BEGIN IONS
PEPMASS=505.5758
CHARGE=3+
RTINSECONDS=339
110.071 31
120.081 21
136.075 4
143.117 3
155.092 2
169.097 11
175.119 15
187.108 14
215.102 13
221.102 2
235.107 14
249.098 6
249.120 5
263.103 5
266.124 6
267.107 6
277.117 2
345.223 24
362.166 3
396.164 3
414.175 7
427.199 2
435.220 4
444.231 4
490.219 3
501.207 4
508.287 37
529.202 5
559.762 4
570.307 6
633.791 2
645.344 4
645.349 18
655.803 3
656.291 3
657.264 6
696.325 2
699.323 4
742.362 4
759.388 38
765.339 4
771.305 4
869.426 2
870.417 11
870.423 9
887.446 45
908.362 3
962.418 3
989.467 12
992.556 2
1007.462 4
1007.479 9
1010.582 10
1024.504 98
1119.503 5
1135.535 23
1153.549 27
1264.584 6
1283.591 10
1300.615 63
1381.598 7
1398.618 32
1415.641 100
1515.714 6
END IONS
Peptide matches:
1. VDFEHQNHYGIR (0.99)
PTMs: none; Error: -0.4 ppm; Bond coverage: 10 of 11; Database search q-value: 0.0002; Order not fixed by the main ion series: G10-I11
Assignments:
immonium H: 110.07
immonium F: 120.08
immonium Y: 136.08
y1: 175.12
a2: 187.11
b2: 215.10
internal DF-28: 235.11
internal EH-18: 249.10
internal DF: 263.10
internal HQ: 266.12
internal EH: 267.11
internal FE: 277.12
y3: 345.22
b3: 362.17
internal FEH-18: 396.16
internal FEH: 414.18
y7(2+): 444.23
y4: 508.29
internal DFEH: 529.20
y5: 645.34
y11-18(2+): 699.32
y6-17: 742.36
y6: 759.39
y7-17: 870.42
y7: 887.45
y8-17: 1007.48
y8: 1024.50
y9-18: 1135.54
y9: 1153.55
y10-17: 1283.59
y10: 1300.62
y11-17: 1398.62
y11: 1415.64

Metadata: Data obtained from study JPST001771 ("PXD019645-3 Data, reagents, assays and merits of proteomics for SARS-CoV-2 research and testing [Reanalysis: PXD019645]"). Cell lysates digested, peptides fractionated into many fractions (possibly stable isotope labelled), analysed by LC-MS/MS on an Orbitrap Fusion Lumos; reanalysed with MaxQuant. Recorded for this sample: material: cells. Protease: trypsin. MS/MS acquired on Orbitrap Fusion Lumos.